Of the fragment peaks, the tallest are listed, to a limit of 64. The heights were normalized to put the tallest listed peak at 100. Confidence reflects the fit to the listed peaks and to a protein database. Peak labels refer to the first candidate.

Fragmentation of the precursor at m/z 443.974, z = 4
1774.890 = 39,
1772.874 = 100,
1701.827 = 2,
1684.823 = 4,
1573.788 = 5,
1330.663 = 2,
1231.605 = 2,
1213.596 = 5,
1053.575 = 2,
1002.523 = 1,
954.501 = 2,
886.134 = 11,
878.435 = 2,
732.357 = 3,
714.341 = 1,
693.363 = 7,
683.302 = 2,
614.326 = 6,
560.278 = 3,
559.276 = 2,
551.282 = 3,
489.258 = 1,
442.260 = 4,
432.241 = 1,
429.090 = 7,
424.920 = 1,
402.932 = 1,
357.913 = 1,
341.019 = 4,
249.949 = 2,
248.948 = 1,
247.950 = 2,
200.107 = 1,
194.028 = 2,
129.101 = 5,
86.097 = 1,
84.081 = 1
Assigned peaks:
Imm-K-17 84.081
y1-18 129.101
b2 200.107
y5 489.258
y11^2 559.276
y7-18 714.341
y7 732.357
y10 1002.523
y12-18 1213.596
y12 1231.605
y13 1330.663
y15 1573.788
y16-17 1684.823
y16 1701.827
precursor 1772.874
ID: AQDKVNDAAKENAEAAK
Posterior probability: 90%
Formula: C72H121N23O29
Theoretical neutral mass: 1771.8701 Da
Matched intensity: 57%
Cleavages seen: 8 of 16
Order not fixed by the main ion series: D3-K4, A8-K10, E11-N12, A13-K17

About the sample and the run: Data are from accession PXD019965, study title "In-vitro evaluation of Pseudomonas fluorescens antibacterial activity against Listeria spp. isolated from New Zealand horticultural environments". Organism(s): Pseudomonas fluorescens. Cultures grown 24 h in BHI broth, pelleted; whole-cell lysates urea-denatured, cysteines alkylated with iodoacetamide, trypsin digested; nanoLC-MS/MS on TripleTOF 6600 with information-dependent acquisition, ProteinPilot search against UniProt P. fluorescens. Experimental condition: material: cells; medium: BHI broth; time: 24 h growth; extract: whole-cell lysate, tryptic digest. Cleavage enzyme: trypsin. The instrument was TripleTOF 6600.